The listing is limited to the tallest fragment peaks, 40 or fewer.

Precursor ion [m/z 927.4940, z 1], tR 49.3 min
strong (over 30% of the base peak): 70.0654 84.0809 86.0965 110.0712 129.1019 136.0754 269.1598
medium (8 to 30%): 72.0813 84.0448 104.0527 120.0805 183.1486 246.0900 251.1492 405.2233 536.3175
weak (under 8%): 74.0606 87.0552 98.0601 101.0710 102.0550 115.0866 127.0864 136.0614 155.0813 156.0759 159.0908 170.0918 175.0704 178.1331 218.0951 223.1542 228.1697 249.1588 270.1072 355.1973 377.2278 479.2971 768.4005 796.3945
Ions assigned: 269.1598 = y2 | 479.2971 = y4 | 536.3175 = y5 | 796.3945 = b7 | 251.1492 = y2-H2O | 249.1588 = a2 | 768.4005 = a7 | 127.0864 = internal GP-CO | 155.0813 = internal GP | 270.1072 = internal DGP | 405.2233 = internal GPIH | 70.0654 = P immonium | 86.0965 = L/I immonium | 110.0712 = H immonium | 136.0754 = Y immonium
Likeliest peptide: IYDGPIHL 99%
Modified residues: none
Formula: C44H66N10O12
Calculated mass: 926.4862 Da
Mass error: +0.6 ppm
Backbone bonds with an ion: 4 of 7
Taxon: Homo sapiens
Precursor neutral mass: 926.487 Da

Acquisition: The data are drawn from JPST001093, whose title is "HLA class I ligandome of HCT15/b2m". The sample was sourced from Homo sapiens. HLA class I complexes immunoprecipitated from cells with W6/32 antibody; bound peptides eluted and analysed by LC-MS/MS on a Q Exactive. These are peptides measured without any protease digest. Data were collected on Q Exactive.